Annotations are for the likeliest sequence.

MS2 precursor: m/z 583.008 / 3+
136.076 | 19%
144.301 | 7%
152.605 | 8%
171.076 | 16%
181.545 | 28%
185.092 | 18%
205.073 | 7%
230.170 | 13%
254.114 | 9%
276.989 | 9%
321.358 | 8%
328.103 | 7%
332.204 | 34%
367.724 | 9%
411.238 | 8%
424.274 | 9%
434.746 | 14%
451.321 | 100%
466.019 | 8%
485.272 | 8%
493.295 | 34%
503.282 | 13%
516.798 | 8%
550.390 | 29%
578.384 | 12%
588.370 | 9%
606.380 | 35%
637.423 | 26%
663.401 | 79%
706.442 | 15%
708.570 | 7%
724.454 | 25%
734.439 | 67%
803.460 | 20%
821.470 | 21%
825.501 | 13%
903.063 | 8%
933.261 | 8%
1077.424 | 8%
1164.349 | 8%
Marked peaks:
- 451.321: y1
- 493.295: b2
- 550.390: y2
- 578.384: a3
- 588.370: b3-H2O
- 606.380: b3
- 637.423: y3
- 663.401: b4
- 706.442: y4-H2O
- 724.454: y4
- 734.439: b5
- 803.460: b6-H2O
- 821.470: b6
- 825.501: y5
Assignment: (tmtpro)-STLGASTTSSVK(tmtpro) (prob. 99%)
Matched intensity: 62%; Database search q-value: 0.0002; Precursor neutral mass: 1746.002 Da; Order not fixed by the main ion series: S1-T2

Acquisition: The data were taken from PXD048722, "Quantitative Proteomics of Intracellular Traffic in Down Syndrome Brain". The sample is from Mus musculus. The sample: strain: Ts65Dn x B6C3F1 offspring; material: cerebral cortex synaptic fraction; extract: Triton-insoluble synaptic fraction. Protein digestion was performed with trypsin. Instrument used: Orbitrap Fusion.